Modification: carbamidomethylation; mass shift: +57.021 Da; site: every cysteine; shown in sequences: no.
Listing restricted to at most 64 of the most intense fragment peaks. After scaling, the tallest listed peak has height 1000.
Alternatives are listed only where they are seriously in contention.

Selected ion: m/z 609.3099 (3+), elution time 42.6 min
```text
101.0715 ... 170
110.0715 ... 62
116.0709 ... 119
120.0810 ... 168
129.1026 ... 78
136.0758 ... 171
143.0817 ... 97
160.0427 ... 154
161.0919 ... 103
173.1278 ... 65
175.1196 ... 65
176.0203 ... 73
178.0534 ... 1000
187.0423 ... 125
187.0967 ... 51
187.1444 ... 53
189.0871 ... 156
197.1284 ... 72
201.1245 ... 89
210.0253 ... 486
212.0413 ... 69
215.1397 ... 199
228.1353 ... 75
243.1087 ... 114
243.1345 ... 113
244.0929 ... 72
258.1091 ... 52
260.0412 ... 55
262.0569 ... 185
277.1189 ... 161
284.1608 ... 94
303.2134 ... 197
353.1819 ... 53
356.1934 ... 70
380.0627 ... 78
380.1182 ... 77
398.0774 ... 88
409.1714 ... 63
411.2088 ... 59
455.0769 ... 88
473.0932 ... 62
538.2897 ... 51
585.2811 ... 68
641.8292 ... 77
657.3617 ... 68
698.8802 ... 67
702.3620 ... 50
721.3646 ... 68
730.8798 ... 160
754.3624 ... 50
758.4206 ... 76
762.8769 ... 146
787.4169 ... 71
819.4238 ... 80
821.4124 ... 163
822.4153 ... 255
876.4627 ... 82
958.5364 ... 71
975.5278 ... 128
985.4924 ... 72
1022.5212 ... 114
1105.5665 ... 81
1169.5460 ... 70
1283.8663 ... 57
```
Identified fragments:
175.1196,y1 +R
303.2134,y2 +K
721.3646,y6
822.4153,y7 +T
1022.5212,y9 +SL
1169.5460,y10 +M[Oxidation]
585.2811,y10^2
641.8292,y11^2 +I
762.8769,y14^2 +GGQ
819.4238,y15^2 +I
189.0871,b2 +ST
657.3617,b7
1105.5665,b11
758.4206,y7-CH4SO
958.5364,y9-CH4SO
730.8798,y14-CH4SO^2
754.3624,y14-NH3^2
787.4169,y15-CH4SO^2
284.1608,b3-H2O
161.0919,a2
228.1353,int IGG
243.1087,int GGQ
356.1934,int IGGQ
101.0715,imm Q
Assignment: STIGGQIM[Oxidation]SLTGM[Oxidation]VDKR - 0.99
Modified residues: oxidation on M8 and oxidation on M13; Monoisotopic mass: 1824.9074 Da; Bonds covered: 9 of 16; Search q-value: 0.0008

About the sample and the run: The digesting enzyme was trypsin. Fragmentation was carried out by HCD, with Q Exactive as the instrument.